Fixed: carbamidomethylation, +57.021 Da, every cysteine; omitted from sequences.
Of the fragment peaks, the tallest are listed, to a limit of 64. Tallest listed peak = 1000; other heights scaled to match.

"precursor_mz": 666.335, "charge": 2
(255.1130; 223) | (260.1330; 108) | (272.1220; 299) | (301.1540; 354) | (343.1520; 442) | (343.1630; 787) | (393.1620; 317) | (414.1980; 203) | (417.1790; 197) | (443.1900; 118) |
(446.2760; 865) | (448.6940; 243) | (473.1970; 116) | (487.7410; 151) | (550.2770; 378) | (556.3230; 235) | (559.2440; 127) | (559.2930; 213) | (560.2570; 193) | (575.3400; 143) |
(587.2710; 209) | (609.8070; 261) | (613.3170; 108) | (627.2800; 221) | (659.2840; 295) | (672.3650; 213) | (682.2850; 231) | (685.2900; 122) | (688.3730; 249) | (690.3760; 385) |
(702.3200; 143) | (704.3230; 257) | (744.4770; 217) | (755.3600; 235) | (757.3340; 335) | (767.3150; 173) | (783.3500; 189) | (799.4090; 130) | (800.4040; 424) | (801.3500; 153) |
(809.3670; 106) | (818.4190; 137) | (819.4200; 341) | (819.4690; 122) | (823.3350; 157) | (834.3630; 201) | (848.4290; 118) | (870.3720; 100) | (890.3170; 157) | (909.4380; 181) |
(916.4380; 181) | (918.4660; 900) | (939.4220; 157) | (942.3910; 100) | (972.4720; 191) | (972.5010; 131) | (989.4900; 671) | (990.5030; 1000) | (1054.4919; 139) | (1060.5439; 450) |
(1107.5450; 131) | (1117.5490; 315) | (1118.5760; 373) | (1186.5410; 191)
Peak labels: 446.2760 = y3 +WLK, 688.3730 = y5 +NQ, 918.4660 = y7 +TE, 989.4900 = y8 +A, 1060.5439 = y9 +A, 1117.5490 = y10 +G, 559.2930 = y10 2+, 609.8070 = y11 2+ +T, 272.1220 = b3 +(+42.01)-ATG, 343.1630 = b4 +A, 414.1980 = b5 +A, 556.3230 = y4-H2O, 799.4090 = y6-H2O, 800.4040 = y6-NH3, 972.4720 = y8-NH3, 550.2770 = y10-H2O 2+, 473.1970 = internal-TENQ
Best hit: (+42.01)-ATGAATENQWLK (99%)
Mods: acetylation on the N-terminus
Elemental formula: C58H90N16O20
Bond coverage: 7 of 11
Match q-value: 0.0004
Precursor neutral mass: 1330.655 Da
Residues whose order the peaks leave open: T6-E7, N8-Q9, W10-K12

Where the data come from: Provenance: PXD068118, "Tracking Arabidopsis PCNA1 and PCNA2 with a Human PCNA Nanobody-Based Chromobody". Taxon: Arabidopsis thaliana. Recorded for this sample: material: flower buds; genotype: pPCNA1-PCNA1-TagRFP expressing; treatment: pull-down with RFP-Trap; extract: formaldehyde cross-linked RFP-Trap immunoprecipitate. enzyme=trypsin. Acquisition instrument: timsTOF Pro 2.